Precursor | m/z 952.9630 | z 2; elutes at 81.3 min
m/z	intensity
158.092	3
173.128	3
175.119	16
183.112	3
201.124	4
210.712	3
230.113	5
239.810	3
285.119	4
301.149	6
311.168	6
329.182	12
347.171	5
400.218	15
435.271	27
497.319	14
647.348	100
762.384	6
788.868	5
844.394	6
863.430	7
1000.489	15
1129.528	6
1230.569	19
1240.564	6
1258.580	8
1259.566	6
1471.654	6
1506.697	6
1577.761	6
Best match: VTQAFQTEHTDPDIFR, secure
PTMs: none | Calculated monoisotopic mass: 1903.9064 Da | Precursor mass error: +2.6 ppm | Backbone bonds with an ion: 11 of 15 | Measured neutral mass: 1903.911 Da | Order not fixed by the main ion series: V1-T2, F5-Q6, P12-D13, I14-F15
Annotation:
- y1-NH3, 158.092
- a2, 173.128
- y1, 175.119
- b2-H2O, 183.112
- b2, 201.124
- TQ internal, 230.113
- TQA internal, 301.149
- b3-H2O, 311.168
- b3, 329.182
- QAF internal, 347.171
- b4, 400.218
- y3, 435.271
- y5, 647.348
- y6, 762.384
- y13²⁺, 788.868
- y14-NH3²⁺, 844.394
- y7, 863.430
- y8, 1000.489
- y9, 1129.528
- y10, 1230.569
- b11-H2O, 1240.564
- b11, 1258.580

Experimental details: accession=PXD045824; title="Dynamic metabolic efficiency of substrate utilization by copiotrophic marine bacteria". The study covers Alteromonas macleodii and Ruegeria pomeroyi DSS-3. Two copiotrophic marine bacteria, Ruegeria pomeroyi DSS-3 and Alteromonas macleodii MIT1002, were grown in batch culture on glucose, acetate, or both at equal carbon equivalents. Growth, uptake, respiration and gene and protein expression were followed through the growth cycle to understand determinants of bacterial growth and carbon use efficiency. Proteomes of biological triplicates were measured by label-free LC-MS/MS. Enzyme used for proteolysis: trypsin. Spectrometer: Orbitrap Fusion.